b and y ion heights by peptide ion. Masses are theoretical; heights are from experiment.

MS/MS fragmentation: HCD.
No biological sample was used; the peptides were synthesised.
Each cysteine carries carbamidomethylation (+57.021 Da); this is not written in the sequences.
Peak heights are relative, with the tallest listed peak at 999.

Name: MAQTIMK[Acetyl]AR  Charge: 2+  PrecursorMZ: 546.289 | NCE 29
x 175.119 RelativeIntensity 120 assignment y1+
x 203.085 RelativeIntensity 190 assignment b2+
x 246.156 RelativeIntensity 160 assignment y2+
x 274.155 RelativeIntensity 20 assignment y4++
x 331.143 RelativeIntensity 210 assignment b3+
x 416.262 RelativeIntensity 270 assignment y3+
x 432.191 RelativeIntensity 140 assignment b4+
x 445.250 RelativeIntensity 70 assignment y7++
x 547.302 RelativeIntensity 979 assignment y4+
x 660.386 RelativeIntensity 579 assignment y5+
x 761.434 RelativeIntensity 999 assignment y6+
x 846.421 RelativeIntensity 60 assignment b7+
x 889.492 RelativeIntensity 350 assignment y7+
x 960.530 RelativeIntensity 180 assignment y8+

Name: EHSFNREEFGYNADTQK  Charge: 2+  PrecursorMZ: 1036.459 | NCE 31
x 147.113 RelativeIntensity 160 assignment y1+
x 267.109 RelativeIntensity 559 assignment b2+
x 275.171 RelativeIntensity 300 assignment y2+
x 354.141 RelativeIntensity 150 assignment b3+
x 376.219 RelativeIntensity 999 assignment y3+
x 491.246 RelativeIntensity 410 assignment y4+
x 562.283 RelativeIntensity 270 assignment y5+
x 676.326 RelativeIntensity 340 assignment y6+
x 698.799 RelativeIntensity 50 assignment b11++
x 755.821 RelativeIntensity 70 assignment b12++
x 771.353 RelativeIntensity 160 assignment b6+
x 786.358 RelativeIntensity 40 assignment y13++
x 791.339 RelativeIntensity 180 assignment b13++
x 839.389 RelativeIntensity 70 assignment y7+
x 848.853 RelativeIntensity 350 assignment b14++
x 896.411 RelativeIntensity 240 assignment y8+
x 899.377 RelativeIntensity 350 assignment b15++
x 900.396 RelativeIntensity 120 assignment b7+
x 903.408 RelativeIntensity 430 assignment y15++
x 963.406 RelativeIntensity 470 assignment b16++
x 971.938 RelativeIntensity 579 assignment y16++
x 1029.438 RelativeIntensity 490 assignment b8+
x 1043.479 RelativeIntensity 200 assignment y9+
x 1176.507 RelativeIntensity 250 assignment b9+
x 1233.528 RelativeIntensity 190 assignment b10+
x 1301.564 RelativeIntensity 60 assignment y11+
x 1396.592 RelativeIntensity 260 assignment b11+
x 1510.635 RelativeIntensity 70 assignment b12+
x 1696.699 RelativeIntensity 200 assignment b14+

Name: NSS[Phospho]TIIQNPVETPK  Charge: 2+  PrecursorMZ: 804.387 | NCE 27
x 147.113 RelativeIntensity 20 assignment y1+
x 244.166 RelativeIntensity 220 assignment y2+
x 345.213 RelativeIntensity 230 assignment y3+
x 369.081 RelativeIntensity 20 assignment b3+
x 470.128 RelativeIntensity 100 assignment b4+
x 474.256 RelativeIntensity 90 assignment y4+
x 513.285 RelativeIntensity 10 assignment y9++
x 569.827 RelativeIntensity 10 assignment y10++
x 573.324 RelativeIntensity 20 assignment y5+
x 583.212 RelativeIntensity 70 assignment b5+
x 620.351 RelativeIntensity 10 assignment y11++
x 670.377 RelativeIntensity 380 assignment y6+
x 696.296 RelativeIntensity 30 assignment b6+
x 784.420 RelativeIntensity 490 assignment y7+
x 824.355 RelativeIntensity 30 assignment b7+
x 912.479 RelativeIntensity 749 assignment y8+
x 938.398 RelativeIntensity 40 assignment b8+
x 1025.563 RelativeIntensity 999 assignment y9+
x 1138.647 RelativeIntensity 320 assignment y10+
x 1239.694 RelativeIntensity 160 assignment y11+
x 1263.562 RelativeIntensity 10 assignment b11+